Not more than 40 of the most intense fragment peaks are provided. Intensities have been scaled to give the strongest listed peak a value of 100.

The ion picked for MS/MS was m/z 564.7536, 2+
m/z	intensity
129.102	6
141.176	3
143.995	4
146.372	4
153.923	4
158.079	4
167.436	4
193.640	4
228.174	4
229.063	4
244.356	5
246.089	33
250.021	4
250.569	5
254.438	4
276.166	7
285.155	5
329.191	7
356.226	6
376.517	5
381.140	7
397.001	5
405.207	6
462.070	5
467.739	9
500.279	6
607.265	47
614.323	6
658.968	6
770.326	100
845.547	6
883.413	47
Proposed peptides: {"MNLYSDETR": "high, 99%"}
Calculated monoisotopic mass: 1127.4917 Da | Precursor error: +0.8 ppm | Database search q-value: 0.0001 | Measured neutral mass: 1127.493 Da | Stretches of unproven order: M1-N2, S5-D6, T8-R9
Ions assigned: 770.326 y6 | 607.265 y5 | 883.413 y7 | 246.089 b2 | 276.166 y2 | 405.207 y3 | 229.063 b2-NH3

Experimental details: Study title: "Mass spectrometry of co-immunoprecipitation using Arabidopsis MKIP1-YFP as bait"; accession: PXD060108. Species: Arabidopsis thaliana. Soluble leaf proteins immunoprecipitated with anti-YFP µMACS beads; TCA precipitation, microwave trypsin digestion, optional Phoenix cleanup; nanoAcquity C18 90-min gradient, Q Exactive DDA top12 HCD; MaxQuant. Sample details: strain: Col-0; extract: anti-YFP co-immunoprecipitate. The protease here was trypsin. Data acquired on Q Exactive. The peak lists were processed by MaxQuant, which moves fragments of known charge to their 1+ m/z.